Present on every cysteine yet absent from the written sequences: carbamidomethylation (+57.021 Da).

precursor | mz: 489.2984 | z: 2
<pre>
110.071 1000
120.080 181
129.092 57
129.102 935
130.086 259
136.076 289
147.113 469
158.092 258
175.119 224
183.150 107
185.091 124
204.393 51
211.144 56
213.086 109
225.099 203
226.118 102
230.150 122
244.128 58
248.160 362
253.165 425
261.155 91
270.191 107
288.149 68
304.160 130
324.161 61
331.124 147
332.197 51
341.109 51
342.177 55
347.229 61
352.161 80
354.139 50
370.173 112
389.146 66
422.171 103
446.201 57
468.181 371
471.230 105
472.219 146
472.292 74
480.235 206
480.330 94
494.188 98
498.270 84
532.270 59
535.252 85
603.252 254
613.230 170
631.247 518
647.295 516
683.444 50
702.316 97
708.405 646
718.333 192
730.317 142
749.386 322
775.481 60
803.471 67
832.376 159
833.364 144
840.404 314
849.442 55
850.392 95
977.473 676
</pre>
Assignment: LRPLPPER
P(correct): 90%
Not ruled out: -
Modified residues: none
Monoisotopic mass: 976.5818 Da
Error: +0.5 ppm
Bond coverage: 4 of 7
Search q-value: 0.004
Neutral mass: 976.582 Da
Order not fixed by the main ion series: L1-R2, P3-L4
Fragment assignments: 158.092 y1-17, 175.119 y1, 253.165 b2-17, 270.191 b2, 304.160 y2, 480.330 b4, 498.270 y4, 708.405 y6, 775.481 a7, 803.471 b7

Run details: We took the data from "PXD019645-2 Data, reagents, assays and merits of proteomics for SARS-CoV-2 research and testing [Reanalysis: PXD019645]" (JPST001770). Proteolysis: trypsin. Acquisition instrument: Orbitrap Fusion Lumos.